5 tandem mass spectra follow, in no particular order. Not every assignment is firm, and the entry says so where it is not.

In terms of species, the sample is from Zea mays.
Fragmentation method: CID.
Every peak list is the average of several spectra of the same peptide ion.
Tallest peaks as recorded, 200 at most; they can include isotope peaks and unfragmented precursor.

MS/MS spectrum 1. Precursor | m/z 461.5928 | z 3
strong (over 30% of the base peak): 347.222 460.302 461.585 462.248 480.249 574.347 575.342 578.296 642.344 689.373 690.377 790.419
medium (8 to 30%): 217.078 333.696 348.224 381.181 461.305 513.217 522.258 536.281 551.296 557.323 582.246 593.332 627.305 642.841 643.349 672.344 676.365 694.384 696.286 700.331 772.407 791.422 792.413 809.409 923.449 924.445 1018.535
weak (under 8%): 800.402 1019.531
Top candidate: VKHDITDNLSLK, 99%
PTMs: none
Fragment annotation: 689.373 y6, 790.419 y7, 480.249 b4, 347.222 y3, 574.347 y5, 690.377 y6 13C, 642.344 y11++, 575.342 y5 13C, 578.296 y10++, 461.585 p+++, 642.841 y11++ 13C, 672.344 y6-NH3, 791.422 y7 13C, 923.449 b8, 792.413 y7 13C2, 772.407 y7-H2O, 809.409 b7, 676.365 b6-H2O, 348.224 y3 13C, 217.078 internal-TD, 694.384 b6, 381.181 internal-KHD, 593.332 b5, 643.349 y11++ 13C2, 1018.535 y9, 924.445 b8 13C, 557.323 y5-NH3, 1019.531 y9 13C

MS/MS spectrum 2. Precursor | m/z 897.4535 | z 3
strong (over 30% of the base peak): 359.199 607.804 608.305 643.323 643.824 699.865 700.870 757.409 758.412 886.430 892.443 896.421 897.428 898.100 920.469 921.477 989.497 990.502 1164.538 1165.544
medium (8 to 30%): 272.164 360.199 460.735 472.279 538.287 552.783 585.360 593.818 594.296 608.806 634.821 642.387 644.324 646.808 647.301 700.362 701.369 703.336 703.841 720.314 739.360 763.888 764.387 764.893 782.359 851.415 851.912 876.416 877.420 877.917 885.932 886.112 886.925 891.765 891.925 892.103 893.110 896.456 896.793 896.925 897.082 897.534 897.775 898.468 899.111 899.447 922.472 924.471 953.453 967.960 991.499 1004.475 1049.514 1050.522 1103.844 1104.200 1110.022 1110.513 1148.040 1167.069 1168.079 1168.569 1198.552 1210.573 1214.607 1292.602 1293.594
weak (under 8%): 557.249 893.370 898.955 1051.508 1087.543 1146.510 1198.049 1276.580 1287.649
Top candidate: VTIYHFDLPQALQDEYN(+0.98)GLLSPR, 99%
PTMs: deamidation on N17
Fragment annotation: 757.409 y7, 920.469 y8, 643.824 b11++ 13C, 989.497 b8, 1164.538 y10, 643.323 b11++, 607.804 b10++, 990.502 b8 13C, 359.199 y3, 699.865 b12++, 886.430 b15++ 13C, 758.412 y7 13C, 608.305 b10++ 13C, 1165.544 y10 13C, 892.443 p-NH3+++ 13C2, 921.477 y8 13C, 991.499 b8 13C2, 644.324 b11++ 13C2, 642.387 y6, 1293.594 y11 13C, 646.808 y11++, 1292.602 y11, 1049.514 y9, 851.912 y15++ 13C, 892.103 p-NH3+++ 13C, 886.925 b15++ 13C2, 472.279 y4, 585.360 y5, 272.164 y2, 851.415 y15++, 1110.022 b19++, 885.932 b15++, 460.735 y8++, 1110.513 b19++ 13C, 922.472 y8 13C2, 647.301 y11++ 13C, 538.287 internal-PQALQ, 703.336 y12++, 763.888 b13++, 891.765 p-NH3+++, 877.420 b15-NH3++, 1050.522 y9 13C, 700.362 b12++ 13C, 360.199 y3 13C, 703.841 y12++ 13C, 764.387 b13++ 13C, 634.821 b11-NH3++, 1214.607 b10, 608.806 b10++ 13C2, 876.416 b7, 764.893 b13++ 13C2, 877.917 b15-NH3++ 13C, 1146.510 y10-H2O, 1051.508 y9 13C2

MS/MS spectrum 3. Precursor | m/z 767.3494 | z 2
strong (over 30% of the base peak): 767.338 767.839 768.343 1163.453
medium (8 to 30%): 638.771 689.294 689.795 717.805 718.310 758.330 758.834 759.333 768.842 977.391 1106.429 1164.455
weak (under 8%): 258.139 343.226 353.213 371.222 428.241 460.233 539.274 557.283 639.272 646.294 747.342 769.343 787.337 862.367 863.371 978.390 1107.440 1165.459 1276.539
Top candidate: VGTLGEDDTGEESPK, 99%
PTMs: none
Fragment annotation: 767.338 p++, 767.839 p++ 13C, 768.343 p++ 13C2, 1163.453 y11, 758.330 p-H2O++, 758.834 p-H2O++ 13C, 768.842 p++ 13C3, 1164.455 y11 13C, 977.391 y9, 759.333 a8, 638.771 y12++, 689.294 y13++, 689.795 y13++ 13C, 1106.429 y10, 717.805 y14++, 718.310 y14++ 13C, 862.367 y8, 747.342 y7, 978.390 y9 13C, 1165.459 y11 13C2, 639.272 y12++ 13C, 258.139 b3, 1107.440 y10 13C, 646.294 y6, 1276.539 y12, 371.222 b4, 460.233 y4, 863.371 y8 13C, 539.274 b6-H2O, 343.226 a4, 557.283 b6, 428.241 b5, 353.213 b4-H2O, 787.337 b8

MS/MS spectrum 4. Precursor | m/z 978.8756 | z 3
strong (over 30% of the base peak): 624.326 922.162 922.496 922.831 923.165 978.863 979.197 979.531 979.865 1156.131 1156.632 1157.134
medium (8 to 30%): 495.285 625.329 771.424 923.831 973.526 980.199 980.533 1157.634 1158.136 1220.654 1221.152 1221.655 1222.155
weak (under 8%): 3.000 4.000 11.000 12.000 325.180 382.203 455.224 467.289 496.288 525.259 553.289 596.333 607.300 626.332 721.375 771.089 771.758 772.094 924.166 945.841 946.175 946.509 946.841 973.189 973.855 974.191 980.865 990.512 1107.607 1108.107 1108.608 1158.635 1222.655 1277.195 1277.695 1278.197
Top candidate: VAPNIEPPATPLSLMQPRPPTPATIPTK, 60%
Fragment annotation: 979.197 p+++ 13C, 922.496 y26+++ 13C, 979.531 p+++ 13C2, 922.831 y26+++ 13C2, 624.326 b6, 1156.632 y22++ 13C, 978.863 p+++, 922.162 y26+++, 979.865 p+++ 13C3, 923.165 y26+++ 13C3, 1157.134 y22++ 13C2, 1156.131 y22++, 1157.634 y22++ 13C3, 625.329 b6 13C, 495.285 b5, 1221.152 y23++ 13C, 1221.655 y23++ 13C2, 1220.654 y23++, 1222.155 y23++ 13C3, 973.526 p-NH3+++ 13C, 626.332 b6 13C2, 496.288 b5 13C, 325.180 internal-PNI, 973.855 p-NH3+++ 13C2, 946.175 y27+++ 13C, 946.509 y27+++ 13C2, 607.300 b6-NH3, 596.333 a6, 973.189 p-NH3+++, 1108.107 y21++ 13C, 467.289 a5, 1107.607 y21++, 945.841 y27+++, 974.191 p-NH3+++ 13C3, 946.841 y27+++ 13C3, 382.203 b4, 1108.608 y21++ 13C2, 1277.695 y24++ 13C, 721.375 b7, 1278.197 y24++ 13C2, 1277.195 y24++, 990.512 b10

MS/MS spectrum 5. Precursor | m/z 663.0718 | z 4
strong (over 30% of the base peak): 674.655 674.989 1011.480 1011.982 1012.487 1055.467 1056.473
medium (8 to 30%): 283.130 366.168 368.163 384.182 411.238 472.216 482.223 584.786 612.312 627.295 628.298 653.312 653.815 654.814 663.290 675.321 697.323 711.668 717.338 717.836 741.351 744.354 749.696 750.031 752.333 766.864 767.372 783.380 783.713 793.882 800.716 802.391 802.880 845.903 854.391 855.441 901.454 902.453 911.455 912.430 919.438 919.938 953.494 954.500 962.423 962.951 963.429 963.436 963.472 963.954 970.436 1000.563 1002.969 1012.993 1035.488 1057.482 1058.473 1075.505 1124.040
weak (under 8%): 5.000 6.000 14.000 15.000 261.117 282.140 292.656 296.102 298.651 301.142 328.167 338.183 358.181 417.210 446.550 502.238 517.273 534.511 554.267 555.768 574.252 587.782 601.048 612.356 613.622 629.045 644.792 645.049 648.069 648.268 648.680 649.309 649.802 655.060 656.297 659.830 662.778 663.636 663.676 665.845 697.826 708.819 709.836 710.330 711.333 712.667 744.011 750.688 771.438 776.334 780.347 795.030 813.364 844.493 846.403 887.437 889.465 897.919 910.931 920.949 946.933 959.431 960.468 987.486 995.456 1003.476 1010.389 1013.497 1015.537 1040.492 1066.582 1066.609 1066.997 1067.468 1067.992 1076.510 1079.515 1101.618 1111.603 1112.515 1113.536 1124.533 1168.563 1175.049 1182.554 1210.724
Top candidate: VNSTPQ(+0.98)PSFSAVQHGAEGLENSVHR, 60%; or VN(+0.98)STPQPSFSAVQHGAEGLENSVHR, 35%
Fragment annotation, assuming the first: 1011.480 y19++, 1011.982 y19++ 13C, 1012.487 y19++ 13C2, 674.655 y19+++, 674.989 y19+++ 13C, 675.321 y19+++ 13C2, 962.951 y18++, 384.182 b4-H2O, 653.815 y12++ 13C, 845.903 y16++, 963.954 y18++ 13C2, 653.312 y12++, 919.438 y17++, 783.713 y22+++, 717.338 y13++, 767.372 y14++ 13C, 963.436 y18++ 13C, 612.312 y5, 911.455 y8, 919.938 y17++ 13C, 1002.969 y19-NH3++, 741.351 y6, 802.391 y15++, 1012.993 y19++ 13C3, 766.864 y14++, 482.223 b5-NH3, 793.882 y15-NH3++, 411.238 y3, 717.836 y13++ 13C, 584.786 y11++, 802.880 y15++ 13C, 1067.468 b21-H2O++, 1003.476 y19-NH3++ 13C, 1168.563 y11, 910.931 y17-NH3++, 1040.492 y9, 708.819 y13-NH3++, 301.142 b3, 644.792 y12-NH3++, 1066.997 y20-H2O++, 1175.049 y22++, 846.403 y16++ 13C, 959.431 b9